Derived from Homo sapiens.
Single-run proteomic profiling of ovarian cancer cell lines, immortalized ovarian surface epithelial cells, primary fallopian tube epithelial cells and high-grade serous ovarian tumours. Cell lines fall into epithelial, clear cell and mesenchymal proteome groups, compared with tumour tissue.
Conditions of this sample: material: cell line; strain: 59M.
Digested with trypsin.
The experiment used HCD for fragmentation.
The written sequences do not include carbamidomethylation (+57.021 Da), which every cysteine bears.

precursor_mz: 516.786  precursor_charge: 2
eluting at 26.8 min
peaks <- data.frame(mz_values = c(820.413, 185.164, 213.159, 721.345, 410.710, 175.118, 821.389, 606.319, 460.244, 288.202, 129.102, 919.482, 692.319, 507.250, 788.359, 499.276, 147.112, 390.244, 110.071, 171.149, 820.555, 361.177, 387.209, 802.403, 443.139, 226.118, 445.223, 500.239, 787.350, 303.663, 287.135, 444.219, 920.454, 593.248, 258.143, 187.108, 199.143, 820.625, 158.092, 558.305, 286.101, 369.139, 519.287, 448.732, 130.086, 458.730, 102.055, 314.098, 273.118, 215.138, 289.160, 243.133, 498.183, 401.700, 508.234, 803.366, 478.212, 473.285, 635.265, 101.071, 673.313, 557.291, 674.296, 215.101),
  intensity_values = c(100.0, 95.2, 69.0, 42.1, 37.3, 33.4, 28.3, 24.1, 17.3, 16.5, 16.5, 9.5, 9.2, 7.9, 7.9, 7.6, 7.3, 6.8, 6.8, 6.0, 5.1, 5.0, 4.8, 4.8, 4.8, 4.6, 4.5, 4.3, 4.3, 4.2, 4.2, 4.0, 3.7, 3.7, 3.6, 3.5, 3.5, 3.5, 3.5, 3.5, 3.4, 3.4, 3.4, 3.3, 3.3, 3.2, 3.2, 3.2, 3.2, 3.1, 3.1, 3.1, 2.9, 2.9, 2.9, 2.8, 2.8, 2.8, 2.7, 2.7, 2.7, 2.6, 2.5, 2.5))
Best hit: IVVDSESRK
Probability correct: 99%
Mods: none; Theoretical neutral mass: 1031.5611 Da; Cleavages seen: 7 of 8; From protein: RNA-binding protein 26 (RBM26, Q5T8P6); Protein positions: 483-491; Protein's organism: Homo sapiens; Neutral mass: 1031.557 Da; Residues the ladder does not order: S7-R8
Peak identities: 102.06 -> Imm-E, 129.10 -> y1-H2O, 130.09 -> y1-NH3, 147.11 -> y1, 171.15 -> int(VV-CO), 185.16 -> a2, 187.11 -> int(VD-CO), 199.14 -> int(VV), 213.16 -> b2, 215.10 -> int(VD), 303.66 -> y5 2+, 361.18 -> y6 2+, 390.24 -> y3, 410.71 -> y7 2+, 460.24 -> y8 2+, 519.29 -> y4, 606.32 -> y5, 721.35 -> y6, 802.40 -> y7-H2O, 820.41 -> y7, 919.48 -> y8